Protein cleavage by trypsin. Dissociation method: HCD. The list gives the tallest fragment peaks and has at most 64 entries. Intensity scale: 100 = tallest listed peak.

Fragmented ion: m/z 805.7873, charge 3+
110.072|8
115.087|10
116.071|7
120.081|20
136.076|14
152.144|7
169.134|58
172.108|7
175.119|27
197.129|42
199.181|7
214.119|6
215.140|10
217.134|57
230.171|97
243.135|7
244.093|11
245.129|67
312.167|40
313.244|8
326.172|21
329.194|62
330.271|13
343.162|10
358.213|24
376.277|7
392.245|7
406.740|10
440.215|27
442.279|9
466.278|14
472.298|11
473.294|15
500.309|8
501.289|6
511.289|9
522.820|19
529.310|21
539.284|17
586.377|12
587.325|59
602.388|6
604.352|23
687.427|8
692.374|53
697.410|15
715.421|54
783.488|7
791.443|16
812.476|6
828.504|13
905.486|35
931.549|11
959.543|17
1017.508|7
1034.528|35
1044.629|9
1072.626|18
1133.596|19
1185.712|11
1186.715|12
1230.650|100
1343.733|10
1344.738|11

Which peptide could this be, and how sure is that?
  ELDK[TMT6plex]PFLLPVENVYSIPGR | very high

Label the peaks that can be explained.
175.119: y1
329.194: y3
442.279: y4
529.310: y5
692.374: y6
791.443: y7
905.486: y8
1034.528: y9
1133.596: y10
1230.650: y11
1343.733: y12
243.135: b2
715.421: b4
358.213: b4 2+
812.476: b5
406.740: b5 2+
959.543: b6
1072.626: b7
1185.712: b8
312.167: y3-NH3
1017.508: y9-NH3
697.410: b4-H2O
215.140: a2
687.427: a4
931.549: a6
1044.629: a7
169.134: int. PV-CO
197.129: int. PV
214.119: int. NV
217.134: int. PF-CO
244.093: int. EN
245.129: int. PF
326.172: int. PVE
343.162: int. VEN
440.215: int. PVEN
473.294: int. DK[TMT6plex]
539.284: int. PVENV
586.377: int. LDK[TMT6plex]
602.388: int. K[TMT6plex]PF
120.081: imm F
136.076: imm Y
230.171: whole tag
1186.715: b8 iso1
1344.738: y12 iso1

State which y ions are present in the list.
y1, y3, y4, y5, y6, y7, y8, y9, y10, y11 and y12.

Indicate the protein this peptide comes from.
Elongation factor Tu (EfTuM, Q86NS6), residues 277 to 295; it is shared, with other genes numbering 1.

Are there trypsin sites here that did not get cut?
No.

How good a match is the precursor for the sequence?
The theoretical m/z is 805.7877, which gives an error of -0.5 ppm.